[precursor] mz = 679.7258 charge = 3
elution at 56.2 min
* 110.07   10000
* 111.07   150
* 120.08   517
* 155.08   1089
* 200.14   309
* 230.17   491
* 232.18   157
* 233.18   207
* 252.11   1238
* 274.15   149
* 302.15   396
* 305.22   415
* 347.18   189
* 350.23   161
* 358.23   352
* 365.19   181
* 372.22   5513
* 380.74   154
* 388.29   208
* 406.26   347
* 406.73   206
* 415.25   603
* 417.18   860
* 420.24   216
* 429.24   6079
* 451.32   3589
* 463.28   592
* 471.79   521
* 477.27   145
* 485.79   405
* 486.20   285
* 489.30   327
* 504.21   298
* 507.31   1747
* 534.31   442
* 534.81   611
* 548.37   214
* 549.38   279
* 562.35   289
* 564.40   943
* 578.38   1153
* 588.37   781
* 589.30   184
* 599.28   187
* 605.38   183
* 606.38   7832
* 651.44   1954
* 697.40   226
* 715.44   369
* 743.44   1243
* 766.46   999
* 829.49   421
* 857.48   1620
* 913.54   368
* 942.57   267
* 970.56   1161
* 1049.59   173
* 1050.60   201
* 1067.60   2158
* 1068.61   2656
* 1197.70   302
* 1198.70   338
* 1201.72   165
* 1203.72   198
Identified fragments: 451.32 [y1 +K[TMTpro]], 564.40 [y2 +I], 651.44 [y3 +S], 766.46 [y4 +D], 913.54 [y5 +F], 406.26 [b1 +[TMTpro]-T], 507.31 [b2 +T], 606.38 [b3 +V], 743.44 [b4 +H], 372.22 [b4++], 857.48 [b5 +N], 429.24 [b5++], 970.56 [b6 +I], 485.79 [b6++], 534.31 [b7++ +P], 489.30 [b2-H2O], 588.37 [b3-H2O], 420.24 [b5-H2O++], 477.27 [b6-NH3++], 1050.60 [b7-NH3], 578.38 [a3], 715.44 [a4], 829.49 [a5], 942.57 [a6], 155.08 [PG internal], 252.11 [HN internal], 302.15 [PGF internal], 365.19 [HNI internal], 417.18 [PGFD internal], 504.21 [PGFDS internal], 110.07 [immonium H], 120.08 [immonium F], 305.22 [whole tag]
Potential peptides:
  [TMTpro]-TTVHNIPGFDSIK[TMTpro]	very strong, 99%
Molecular formula: C80[13C]14H151N19[15N]4O26; Calculated monoisotopic mass: 2036.1552 Da; Matched intensity: 80%; Bonds covered: 12 of 12; Protein match: Protein kintoun (DNAAF2, Q9NVR5); Protein positions: 793-805; Taxon: Homo sapiens

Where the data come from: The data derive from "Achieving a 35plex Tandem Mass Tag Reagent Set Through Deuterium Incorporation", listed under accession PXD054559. The specimen is from Homo sapiens. Sample details: material: cells. The sample was digested using trypsin. Ions fragmented via HCD.